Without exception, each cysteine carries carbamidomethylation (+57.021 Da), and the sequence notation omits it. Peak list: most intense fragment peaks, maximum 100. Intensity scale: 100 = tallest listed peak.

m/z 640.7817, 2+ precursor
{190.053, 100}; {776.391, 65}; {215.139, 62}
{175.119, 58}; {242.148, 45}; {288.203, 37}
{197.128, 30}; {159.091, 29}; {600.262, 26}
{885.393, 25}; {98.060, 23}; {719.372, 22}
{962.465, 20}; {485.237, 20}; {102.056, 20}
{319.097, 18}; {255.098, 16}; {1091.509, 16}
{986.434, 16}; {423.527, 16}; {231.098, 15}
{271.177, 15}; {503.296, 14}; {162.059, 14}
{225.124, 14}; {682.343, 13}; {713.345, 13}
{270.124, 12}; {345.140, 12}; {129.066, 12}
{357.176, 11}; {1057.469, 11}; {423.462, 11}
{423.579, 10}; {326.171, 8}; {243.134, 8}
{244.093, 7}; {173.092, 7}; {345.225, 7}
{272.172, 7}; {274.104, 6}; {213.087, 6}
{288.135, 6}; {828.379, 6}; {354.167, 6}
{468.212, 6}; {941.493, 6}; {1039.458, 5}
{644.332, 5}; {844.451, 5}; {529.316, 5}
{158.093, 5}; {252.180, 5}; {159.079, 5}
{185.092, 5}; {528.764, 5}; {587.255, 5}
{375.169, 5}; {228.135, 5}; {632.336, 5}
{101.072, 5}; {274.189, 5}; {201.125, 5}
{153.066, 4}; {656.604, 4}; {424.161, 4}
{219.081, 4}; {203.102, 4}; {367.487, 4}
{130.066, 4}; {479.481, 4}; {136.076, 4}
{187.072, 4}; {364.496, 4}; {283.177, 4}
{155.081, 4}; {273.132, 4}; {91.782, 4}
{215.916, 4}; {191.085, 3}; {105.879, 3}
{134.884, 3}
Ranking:
1. (ac)-M(ox)EWGSESAAVR - almost certain
Chemical formula: C53H81N15O20S
Theoretical neutral mass: 1279.5503 Da
Mass error: -1.1 ppm
Explained intensity: 43%
Bond coverage: 9 of 10
Organism: Homo sapiens
Assigned peaks: 102.056 -> Imm-E | 158.093 -> y1-NH3 | 159.091 -> Imm-W | 162.059 -> a1 | 175.119 -> y1 | 190.053 -> b1 | 242.148 -> int(AAV) | 255.098 -> b2-CH4SO | 274.104 -> int(GSE) | 274.189 -> y2 | 319.097 -> b2 | 345.225 -> y3 | 503.296 -> y5 | 632.336 -> y6 | 719.372 -> y7 | 776.391 -> y8 | 962.465 -> y9 | 1091.509 -> y10

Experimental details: Species of origin: Homo sapiens. Recorded for this sample: material: eutopic endometrial stromal cells; method: SILAC spike-in standard, Q Exactive LC-MS/MS. Digest: trypsin. MS2 fragmentation method: HCD.